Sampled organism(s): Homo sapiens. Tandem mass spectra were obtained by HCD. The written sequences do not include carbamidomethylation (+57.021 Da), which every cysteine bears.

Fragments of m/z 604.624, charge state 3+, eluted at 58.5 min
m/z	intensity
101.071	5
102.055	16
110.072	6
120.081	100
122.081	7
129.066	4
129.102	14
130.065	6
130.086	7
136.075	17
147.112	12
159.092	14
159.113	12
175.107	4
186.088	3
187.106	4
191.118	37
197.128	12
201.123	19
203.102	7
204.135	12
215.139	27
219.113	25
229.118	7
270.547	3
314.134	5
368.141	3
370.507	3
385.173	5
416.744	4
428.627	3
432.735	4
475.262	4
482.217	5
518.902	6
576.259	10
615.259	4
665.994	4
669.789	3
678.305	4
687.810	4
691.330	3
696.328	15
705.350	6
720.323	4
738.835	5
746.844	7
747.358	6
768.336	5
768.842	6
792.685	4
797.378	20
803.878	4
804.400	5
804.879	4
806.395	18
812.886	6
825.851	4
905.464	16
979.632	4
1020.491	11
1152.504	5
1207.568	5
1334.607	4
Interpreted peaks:
ion	m/z
immonium Q	101.071
immonium E	102.055
immonium F	120.081
y1-18	129.102
y1-17	130.086
y1	147.112
immonium W	159.092
internal TT-28	175.107
internal GQ	186.088
y2-17	187.106
a2	191.118
internal VT	201.123
internal TT	203.102
y2	204.135
b2	219.113
y4	475.262
y12-17^2	687.810
y12^2	696.328
y6	705.350
b13-17^2	738.835
y13^2	746.844
b13^2	747.358
y14^2	797.378
b14^2	804.879
y7	806.395
y8	905.464
y9	1020.491
y11	1334.607
Best candidate: FATTGQWDVTTERDGK (99%)
Modified residues: none
Molecular formula: C78H118N22O28
Calculated mass: 1810.8486 Da
Explained intensity: 64%
Bonds covered: 12 of 15
Taxon: Homo sapiens
Order not shown by the fragments: F1-A2, Q6-W7, T11-E12